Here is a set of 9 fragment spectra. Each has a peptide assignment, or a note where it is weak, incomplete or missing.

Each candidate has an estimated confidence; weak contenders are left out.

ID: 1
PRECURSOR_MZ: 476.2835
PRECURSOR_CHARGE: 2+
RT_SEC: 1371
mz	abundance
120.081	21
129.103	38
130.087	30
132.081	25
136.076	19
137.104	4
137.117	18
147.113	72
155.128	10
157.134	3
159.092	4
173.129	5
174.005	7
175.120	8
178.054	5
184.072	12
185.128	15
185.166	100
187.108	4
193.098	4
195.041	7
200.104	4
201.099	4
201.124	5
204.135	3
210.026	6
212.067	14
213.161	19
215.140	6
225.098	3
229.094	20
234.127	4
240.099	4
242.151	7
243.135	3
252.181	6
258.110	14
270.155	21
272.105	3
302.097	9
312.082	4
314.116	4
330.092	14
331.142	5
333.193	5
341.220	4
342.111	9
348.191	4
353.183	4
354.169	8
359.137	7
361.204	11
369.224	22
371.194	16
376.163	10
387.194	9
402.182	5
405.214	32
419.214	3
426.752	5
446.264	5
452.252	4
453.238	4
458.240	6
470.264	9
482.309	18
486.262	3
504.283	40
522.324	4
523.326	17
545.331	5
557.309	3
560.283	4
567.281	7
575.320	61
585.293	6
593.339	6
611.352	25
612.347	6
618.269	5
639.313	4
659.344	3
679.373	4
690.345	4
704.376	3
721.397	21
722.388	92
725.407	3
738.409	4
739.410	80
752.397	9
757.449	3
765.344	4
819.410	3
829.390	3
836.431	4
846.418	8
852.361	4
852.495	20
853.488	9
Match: VIQEIVDK[Label:13C(6)15N(2)]
Estimated confidence: high
Could also be: none in contention
Precursor mass error: -0.4 ppm
Peak annotations: {"155.128": "y1", "270.155": "y2", "369.224": "y3", "482.309": "y4", "611.352": "y5", "739.410": "y6", "852.495": "y7", "426.752": "y7 2+", "213.161": "b2", "341.220": "b3", "470.264": "b4", "137.117": "y1-H2O", "593.339": "y5-H2O", "721.397": "y6-H2O", "722.388": "y6-NH3", "361.204": "y6-H2O 2+", "452.252": "b4-H2O", "453.238": "b4-NH3", "185.166": "a2", "353.183": "internal-IQE-H2O", "371.194": "internal-IQE"}

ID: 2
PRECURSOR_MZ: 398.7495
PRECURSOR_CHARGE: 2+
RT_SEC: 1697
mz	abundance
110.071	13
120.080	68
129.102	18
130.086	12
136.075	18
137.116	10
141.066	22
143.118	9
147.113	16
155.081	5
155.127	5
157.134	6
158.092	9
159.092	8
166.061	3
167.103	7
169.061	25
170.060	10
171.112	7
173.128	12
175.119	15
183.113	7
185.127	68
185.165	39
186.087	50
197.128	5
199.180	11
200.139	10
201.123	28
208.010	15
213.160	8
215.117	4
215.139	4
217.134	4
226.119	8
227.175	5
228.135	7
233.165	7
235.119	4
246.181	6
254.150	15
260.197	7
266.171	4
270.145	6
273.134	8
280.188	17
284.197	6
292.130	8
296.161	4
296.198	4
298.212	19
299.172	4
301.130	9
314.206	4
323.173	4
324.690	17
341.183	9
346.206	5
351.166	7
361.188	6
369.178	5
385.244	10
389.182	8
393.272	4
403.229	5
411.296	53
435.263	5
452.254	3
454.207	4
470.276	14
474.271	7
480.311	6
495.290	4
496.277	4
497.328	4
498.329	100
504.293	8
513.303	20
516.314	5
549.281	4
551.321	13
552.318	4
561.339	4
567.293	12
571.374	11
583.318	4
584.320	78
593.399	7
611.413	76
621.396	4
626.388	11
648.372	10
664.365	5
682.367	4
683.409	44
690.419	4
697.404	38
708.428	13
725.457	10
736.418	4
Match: ANLSLLR[Label:13C(6)15N(4)]
Estimated confidence: high
Could also be: none in contention
Precursor mass error: +0.3 ppm; Protein match: Splicing factor, proline- and glutamine-rich (SFPQ, P23246); Organism: Homo sapiens
Peak annotations: {"185.127": "y1", "298.212": "y2", "411.296": "y3", "498.329": "y4", "611.413": "y5", "725.457": "y6", "186.087": "b2", "299.172": "b3", "593.399": "y5-H2O", "708.428": "y6-NH3", "169.061": "b2-NH3", "369.178": "b4-NH3", "158.092": "a2", "296.198": "internal-LSL-H2O", "314.206": "internal-LSL"}

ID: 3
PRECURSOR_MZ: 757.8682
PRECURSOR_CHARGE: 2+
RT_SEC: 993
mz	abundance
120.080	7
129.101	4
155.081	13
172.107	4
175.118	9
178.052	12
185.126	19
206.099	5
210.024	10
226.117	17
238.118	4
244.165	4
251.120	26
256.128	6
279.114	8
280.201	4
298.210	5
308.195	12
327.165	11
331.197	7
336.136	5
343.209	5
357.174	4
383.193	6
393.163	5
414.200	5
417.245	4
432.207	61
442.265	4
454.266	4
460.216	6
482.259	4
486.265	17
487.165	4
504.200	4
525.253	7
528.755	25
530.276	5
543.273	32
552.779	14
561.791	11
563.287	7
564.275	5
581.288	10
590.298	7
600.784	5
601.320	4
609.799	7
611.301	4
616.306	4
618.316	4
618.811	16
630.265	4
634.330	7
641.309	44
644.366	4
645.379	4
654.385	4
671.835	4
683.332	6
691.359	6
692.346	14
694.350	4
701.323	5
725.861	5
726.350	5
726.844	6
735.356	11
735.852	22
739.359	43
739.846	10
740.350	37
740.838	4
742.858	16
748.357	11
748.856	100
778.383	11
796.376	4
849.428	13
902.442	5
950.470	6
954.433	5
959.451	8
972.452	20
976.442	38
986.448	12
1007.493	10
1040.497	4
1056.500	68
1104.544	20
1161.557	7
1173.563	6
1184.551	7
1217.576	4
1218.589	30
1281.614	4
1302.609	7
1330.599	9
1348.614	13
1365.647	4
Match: MFGGPGTASR[Label:13C(6)15N(4)]PSSSR[Label:13C(6)15N(4)]
Estimated confidence: medium
Could also be: none in contention
Peak annotations: {"185.126": "y1", "543.273": "y5", "561.791": "y11 2+", "590.298": "y12 2+", "618.811": "y13 2+", "692.346": "y14 2+", "279.114": "b2", "336.136": "b3", "972.452": "b10", "1330.599": "b14", "552.779": "y11-H2O 2+", "581.288": "y12-H2O 2+", "1218.589": "y13-H2O", "609.799": "y13-H2O 2+", "683.332": "y14-H2O 2+", "630.265": "b7-H2O", "954.433": "b10-H2O", "251.120": "a2", "1302.609": "a14", "748.856": "parent-H2O 2+", "238.118": "internal-PGT-H2O", "256.128": "internal-PGT", "327.165": "internal-PGTA", "120.080": "immonium F"}

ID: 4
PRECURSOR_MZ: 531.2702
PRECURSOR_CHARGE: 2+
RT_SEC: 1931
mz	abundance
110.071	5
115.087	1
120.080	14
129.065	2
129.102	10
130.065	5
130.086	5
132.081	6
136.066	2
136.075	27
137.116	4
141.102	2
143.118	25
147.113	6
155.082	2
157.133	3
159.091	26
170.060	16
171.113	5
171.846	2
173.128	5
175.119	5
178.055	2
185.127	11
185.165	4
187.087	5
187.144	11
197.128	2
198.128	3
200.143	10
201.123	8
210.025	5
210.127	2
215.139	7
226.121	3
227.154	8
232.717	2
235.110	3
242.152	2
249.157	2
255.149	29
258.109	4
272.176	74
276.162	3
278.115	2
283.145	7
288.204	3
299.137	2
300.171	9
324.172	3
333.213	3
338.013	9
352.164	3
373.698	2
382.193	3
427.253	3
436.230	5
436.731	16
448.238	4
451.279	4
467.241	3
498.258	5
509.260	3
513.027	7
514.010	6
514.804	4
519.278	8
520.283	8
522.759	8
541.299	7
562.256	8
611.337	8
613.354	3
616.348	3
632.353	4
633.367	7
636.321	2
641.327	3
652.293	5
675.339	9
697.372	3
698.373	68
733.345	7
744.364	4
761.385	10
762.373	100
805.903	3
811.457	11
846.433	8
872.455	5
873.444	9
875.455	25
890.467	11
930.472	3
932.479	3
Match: WISIM[Oxidation]TER[Label:13C(6)15N(4)]
Estimated confidence: high
Could also be: none in contention
Precursor mass error: +0.7 ppm
Peak annotations: {"185.127": "y1", "562.256": "y4", "675.339": "y5", "762.373": "y6", "875.455": "y7", "300.171": "b2", "498.258": "y4-CH4SO", "611.337": "y5-CH4SO", "698.373": "y6-CH4SO", "744.364": "y6-H2O", "811.457": "y7-CH4SO", "272.176": "a2", "522.759": "parent-NH3 2+", "159.091": "immonium W"}

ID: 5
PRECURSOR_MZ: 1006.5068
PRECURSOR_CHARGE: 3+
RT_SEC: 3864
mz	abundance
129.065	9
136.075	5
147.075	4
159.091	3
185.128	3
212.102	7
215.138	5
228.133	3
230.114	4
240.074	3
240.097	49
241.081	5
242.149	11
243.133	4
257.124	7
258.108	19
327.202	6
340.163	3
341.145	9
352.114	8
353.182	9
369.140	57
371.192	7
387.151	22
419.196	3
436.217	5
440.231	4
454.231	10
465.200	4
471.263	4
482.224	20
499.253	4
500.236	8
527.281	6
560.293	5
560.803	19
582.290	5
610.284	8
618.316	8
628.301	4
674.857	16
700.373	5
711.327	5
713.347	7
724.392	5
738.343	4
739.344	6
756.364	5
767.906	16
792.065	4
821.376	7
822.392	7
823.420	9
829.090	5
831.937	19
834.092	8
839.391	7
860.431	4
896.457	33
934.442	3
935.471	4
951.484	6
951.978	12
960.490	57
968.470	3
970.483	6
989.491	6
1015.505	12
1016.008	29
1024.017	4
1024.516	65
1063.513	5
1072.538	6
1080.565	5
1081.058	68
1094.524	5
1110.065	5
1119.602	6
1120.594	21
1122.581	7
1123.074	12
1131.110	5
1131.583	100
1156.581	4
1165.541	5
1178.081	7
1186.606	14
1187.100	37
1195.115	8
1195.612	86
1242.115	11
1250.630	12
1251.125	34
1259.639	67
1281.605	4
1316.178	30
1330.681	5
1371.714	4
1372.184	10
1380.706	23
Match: EQELQQTLQQEQSVLDQLR[Label:13C(6)15N(4)]GEAEAAR[Label:13C(6)15N(4)]
Estimated confidence: high
Could also be: none in contention
Precursor mass error: +0.7 ppm; Protein match: Plectin (PLEC, Q15149); Organism: Homo sapiens
Peak annotations: {"185.128": "y1", "327.202": "y3", "527.281": "y5", "713.347": "y7", "440.231": "y8 2+", "1120.594": "y10", "560.803": "y10 2+", "618.316": "y11 2+", "674.857": "y12 2+", "724.392": "y13 2+", "767.906": "y14 2+", "831.937": "y15 2+", "896.457": "y16 2+", "960.490": "y17 2+", "1024.516": "y18 2+", "1081.058": "y19 2+", "1131.583": "y20 2+", "1195.612": "y21 2+", "1259.639": "y22 2+", "1316.178": "y23 2+", "1380.706": "y24 2+", "258.108": "b2", "387.151": "b3", "500.236": "b4", "970.483": "b8", "823.420": "y15-NH3 2+", "951.484": "y17-H2O 2+", "951.978": "y17-NH3 2+", "1015.505": "y18-H2O 2+", "1016.008": "y18-NH3 2+", "1072.538": "y19-NH3 2+", "1122.581": "y20-H2O 2+", "1123.074": "y20-NH3 2+", "1186.606": "y21-H2O 2+", "1187.100": "y21-NH3 2+", "1250.630": "y22-H2O 2+", "1251.125": "y22-NH3 2+", "1372.184": "y24-NH3 2+", "240.097": "b2-H2O", "241.081": "b2-NH3", "369.140": "b3-H2O", "482.224": "b4-H2O", "610.284": "b5-H2O", "738.343": "b6-H2O", "839.391": "b7-H2O", "230.114": "a2", "215.138": "internal-TL", "242.149": "internal-LQ", "243.133": "internal-EL", "257.124": "internal-QQ", "353.182": "internal-R[Label:13C(6)15N(4)]GE", "371.192": "internal-QEL", "499.253": "internal-QELQ"}

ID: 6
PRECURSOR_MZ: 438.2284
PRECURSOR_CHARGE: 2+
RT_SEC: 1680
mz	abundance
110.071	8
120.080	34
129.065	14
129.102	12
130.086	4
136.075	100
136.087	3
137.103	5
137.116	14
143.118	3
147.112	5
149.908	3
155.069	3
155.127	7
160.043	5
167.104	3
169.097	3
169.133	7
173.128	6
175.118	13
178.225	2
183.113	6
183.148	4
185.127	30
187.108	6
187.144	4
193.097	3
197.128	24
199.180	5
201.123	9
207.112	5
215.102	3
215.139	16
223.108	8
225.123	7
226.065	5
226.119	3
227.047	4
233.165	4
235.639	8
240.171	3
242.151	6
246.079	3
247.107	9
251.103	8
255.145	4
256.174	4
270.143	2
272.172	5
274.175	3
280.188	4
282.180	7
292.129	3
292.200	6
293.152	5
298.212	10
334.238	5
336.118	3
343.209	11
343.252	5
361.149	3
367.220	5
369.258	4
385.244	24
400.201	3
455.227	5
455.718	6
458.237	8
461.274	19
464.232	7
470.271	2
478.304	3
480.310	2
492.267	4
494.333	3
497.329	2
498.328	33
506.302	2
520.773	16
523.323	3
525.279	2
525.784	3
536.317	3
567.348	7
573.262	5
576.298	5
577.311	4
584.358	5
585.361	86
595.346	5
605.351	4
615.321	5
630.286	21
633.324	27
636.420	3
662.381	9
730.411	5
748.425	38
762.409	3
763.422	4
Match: EIGDYIR[Label:13C(6)15N(4)]
Estimated confidence: fairly high
Could also be: none in contention
Precursor mass error: -0.2 ppm; Protein match: H/ACA ribonucleoprotein complex subunit DKC1 (DKC1, O60832); Organism: Homo sapiens
Peak annotations: {"185.127": "y1", "298.212": "y2", "461.274": "y3", "576.298": "y4", "633.324": "y5", "615.321": "y5-H2O", "225.123": "b2-H2O", "215.139": "a2", "336.118": "internal-GDY", "136.075": "immonium Y"}

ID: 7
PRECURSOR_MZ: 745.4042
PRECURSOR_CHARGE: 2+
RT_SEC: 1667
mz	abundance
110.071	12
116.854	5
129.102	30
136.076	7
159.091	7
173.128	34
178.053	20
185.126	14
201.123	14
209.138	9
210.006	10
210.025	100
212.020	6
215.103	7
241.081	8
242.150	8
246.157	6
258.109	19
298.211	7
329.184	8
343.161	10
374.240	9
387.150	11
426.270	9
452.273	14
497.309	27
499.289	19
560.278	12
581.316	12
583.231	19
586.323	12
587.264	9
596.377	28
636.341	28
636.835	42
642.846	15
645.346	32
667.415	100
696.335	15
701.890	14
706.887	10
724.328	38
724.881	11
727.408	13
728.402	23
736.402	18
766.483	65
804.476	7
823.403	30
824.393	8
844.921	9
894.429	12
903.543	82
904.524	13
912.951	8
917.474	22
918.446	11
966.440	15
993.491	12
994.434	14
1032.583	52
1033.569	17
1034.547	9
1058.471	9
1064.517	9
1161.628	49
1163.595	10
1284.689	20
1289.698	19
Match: SLQEEHVAVAQLR[Label:13C(6)15N(4)]
Estimated confidence: high
Could also be: none in contention
Precursor mass error: +1.0 ppm; Protein match: Plectin (PLEC, Q15149); Organism: Homo sapiens
Peak annotations: {"185.126": "y1", "298.211": "y2", "426.270": "y3", "497.309": "y4", "596.377": "y5", "667.415": "y6", "766.483": "y7", "903.543": "y8", "452.273": "y8 2+", "1032.583": "y9", "1161.628": "y10", "581.316": "y10 2+", "1289.698": "y11", "645.346": "y11 2+", "701.890": "y12 2+", "201.123": "b2", "329.184": "b3", "587.264": "b5", "724.328": "b6", "823.403": "b7", "894.429": "b8", "993.491": "b9", "636.341": "y11-H2O 2+", "636.835": "y11-NH3 2+", "173.128": "a2", "696.335": "a6", "736.402": "parent-H2O 2+", "242.150": "internal-LQ", "258.109": "internal-QE", "387.150": "internal-QEE", "110.071": "immonium H"}

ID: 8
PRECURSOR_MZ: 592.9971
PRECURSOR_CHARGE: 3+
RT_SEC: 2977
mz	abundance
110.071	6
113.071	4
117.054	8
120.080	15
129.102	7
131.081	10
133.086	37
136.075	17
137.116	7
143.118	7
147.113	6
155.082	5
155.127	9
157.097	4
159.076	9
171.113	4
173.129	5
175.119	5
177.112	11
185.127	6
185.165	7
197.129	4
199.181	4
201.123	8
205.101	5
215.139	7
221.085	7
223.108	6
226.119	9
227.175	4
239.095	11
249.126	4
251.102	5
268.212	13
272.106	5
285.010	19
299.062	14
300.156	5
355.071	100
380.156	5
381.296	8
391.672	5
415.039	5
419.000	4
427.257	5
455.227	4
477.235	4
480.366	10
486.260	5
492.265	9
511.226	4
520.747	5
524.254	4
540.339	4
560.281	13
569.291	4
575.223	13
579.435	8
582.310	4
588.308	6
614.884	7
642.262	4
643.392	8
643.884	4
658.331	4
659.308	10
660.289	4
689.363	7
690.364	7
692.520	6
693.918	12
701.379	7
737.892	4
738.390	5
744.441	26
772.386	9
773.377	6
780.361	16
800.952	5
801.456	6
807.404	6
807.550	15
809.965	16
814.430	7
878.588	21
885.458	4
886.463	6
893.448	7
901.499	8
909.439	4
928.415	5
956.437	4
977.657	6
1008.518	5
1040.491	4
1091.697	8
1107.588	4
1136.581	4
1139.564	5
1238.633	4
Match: GTMTTGHNVADLVVILK[Label:13C(6)15N(2)]
Estimated confidence: high
Could also be: none in contention
Precursor mass error: -0.0 ppm; Protein match: Interleukin enhancer-binding factor 2 (ILF2, Q12905); Organism: Homo sapiens
Peak annotations: {"155.127": "y1", "268.212": "y2", "381.296": "y3", "480.366": "y4", "579.435": "y5", "692.520": "y6", "807.550": "y7", "878.588": "y8", "977.657": "y9", "1091.697": "y10", "614.884": "y11 2+", "643.392": "y12 2+", "693.918": "y13 2+", "744.441": "y14 2+", "809.965": "y15 2+", "159.076": "b2", "137.116": "y1-H2O", "800.952": "y15-H2O 2+", "801.456": "y15-NH3 2+", "272.106": "b3-H2O", "391.672": "b8-H2O 2+", "131.081": "a2", "300.156": "internal-ADL", "427.257": "internal-DLVV", "110.071": "immonium H"}

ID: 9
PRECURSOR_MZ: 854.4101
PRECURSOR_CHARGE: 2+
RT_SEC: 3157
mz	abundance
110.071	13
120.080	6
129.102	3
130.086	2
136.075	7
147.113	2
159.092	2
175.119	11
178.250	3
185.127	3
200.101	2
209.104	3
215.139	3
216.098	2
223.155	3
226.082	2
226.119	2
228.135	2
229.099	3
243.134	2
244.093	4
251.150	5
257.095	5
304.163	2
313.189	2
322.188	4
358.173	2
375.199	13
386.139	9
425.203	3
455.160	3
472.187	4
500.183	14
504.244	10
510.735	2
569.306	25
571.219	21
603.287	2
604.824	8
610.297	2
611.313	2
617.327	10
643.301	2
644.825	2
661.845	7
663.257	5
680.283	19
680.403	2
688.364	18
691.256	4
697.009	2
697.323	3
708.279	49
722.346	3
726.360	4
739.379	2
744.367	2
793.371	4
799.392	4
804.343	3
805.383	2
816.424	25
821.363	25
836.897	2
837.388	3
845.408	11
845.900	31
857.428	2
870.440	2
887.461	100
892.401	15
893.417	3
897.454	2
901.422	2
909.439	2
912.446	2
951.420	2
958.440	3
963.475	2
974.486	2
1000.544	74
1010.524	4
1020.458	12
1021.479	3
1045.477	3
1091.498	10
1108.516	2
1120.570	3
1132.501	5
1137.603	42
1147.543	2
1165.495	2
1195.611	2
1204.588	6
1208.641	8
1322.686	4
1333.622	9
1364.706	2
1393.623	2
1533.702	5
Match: C[Pyro-carbamidomethyl]LENAHLAQALEAER
Estimated confidence: medium
Could also be: none in contention
Peak annotations: {"175.119": "y1", "304.163": "y2", "375.199": "y3", "504.244": "y4", "617.327": "y5", "688.364": "y6", "816.424": "y7", "887.461": "y8", "1000.544": "y9", "1137.603": "y10", "569.306": "y10 2+", "1208.641": "y11", "604.824": "y11 2+", "1322.686": "y12", "661.845": "y12 2+", "257.095": "b2", "386.139": "b3", "500.183": "b4", "571.219": "b5", "708.279": "b6", "821.363": "b7", "892.401": "b8", "1020.458": "b9", "510.735": "b9 2+", "1091.498": "b10", "1204.588": "b11", "1333.622": "b12", "1533.702": "b14", "358.173": "y3-NH3", "799.392": "y7-NH3", "870.440": "y8-NH3", "1120.570": "y10-NH3", "691.256": "b6-NH3", "804.343": "b7-NH3", "229.099": "a2", "472.187": "a4", "680.283": "a6", "793.371": "a7", "845.408": "parent-H2O 2+", "845.900": "parent-NH3 2+", "185.127": "internal-LA", "200.101": "internal-AQ", "209.104": "internal-AH", "215.139": "internal-LE-CO", "216.098": "internal-EN-CO", "223.155": "internal-HL-CO", "226.082": "internal-EN-H2O", "243.134": "internal-LE", "244.093": "internal-EN", "251.150": "internal-HL", "313.189": "internal-LAQ", "322.188": "internal-AHL", "110.071": "immonium H"}

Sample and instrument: The sample is from Homo sapiens. The study asks how the stress granule nucleator G3BP1 partitions mRNAs and proteins under arsenite-induced oxidative stress in prostate cancer PC-3 cells. For proteomics, APEX proximity labelling compared heavy SILAC cells expressing APEX-G3BP1 with light SILAC cells expressing empty APEX vector, with or without arsenite. Biotinylated proteins were pulled down with streptavidin and the light and heavy samples were mixed per run. Sample conditions: strain: PC-3; material: cells; extract: streptavidin pull-down of APEX-biotinylated proteins; silac mix: light empty-vector APEX control and heavy APEX-G3BP1. Protease for the digest: trypsin. Instrument: Orbitrap Fusion Lumos, HCD.